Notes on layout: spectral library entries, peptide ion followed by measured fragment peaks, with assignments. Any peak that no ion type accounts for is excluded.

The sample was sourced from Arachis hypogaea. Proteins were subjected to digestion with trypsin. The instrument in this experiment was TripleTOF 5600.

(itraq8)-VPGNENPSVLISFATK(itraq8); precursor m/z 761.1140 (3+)
404.282|100 b1
451.313|41 y1
512.211|22 int(PGNEN)
552.359|18 y2
623.406|21 y3
672.401|8 b4
770.471|17 y4
801.443|14 b5
857.505|31 y5
915.488|38 b6
1081.569|29 b8-H2O
1083.667|8 y7
1099.559|8 b8
1180.641|22 b9-H2O
1198.638|11 b9
Confidence: 99%